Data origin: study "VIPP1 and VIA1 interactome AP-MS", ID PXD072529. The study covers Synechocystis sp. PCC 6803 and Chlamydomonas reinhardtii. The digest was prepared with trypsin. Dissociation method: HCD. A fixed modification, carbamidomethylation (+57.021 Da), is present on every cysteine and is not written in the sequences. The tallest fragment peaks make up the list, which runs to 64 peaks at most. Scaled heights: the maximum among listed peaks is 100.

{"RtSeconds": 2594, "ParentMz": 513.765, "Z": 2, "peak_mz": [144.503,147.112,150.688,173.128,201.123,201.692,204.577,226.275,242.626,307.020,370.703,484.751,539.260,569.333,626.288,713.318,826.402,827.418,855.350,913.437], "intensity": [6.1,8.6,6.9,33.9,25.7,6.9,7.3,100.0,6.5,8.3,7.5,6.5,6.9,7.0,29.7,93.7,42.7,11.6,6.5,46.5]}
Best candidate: LSISSNYSR
Reliability: 0.99
Mods: none
Molecular formula: C43H71N13O16
Monoisotopic mass: 1025.5142 Da
Explained intensity: 60%
Annotation:
mz,ion
173.13,a2
201.12,b2
539.26,y4
626.29,y5
713.32,y6
826.40,y7
913.44,y8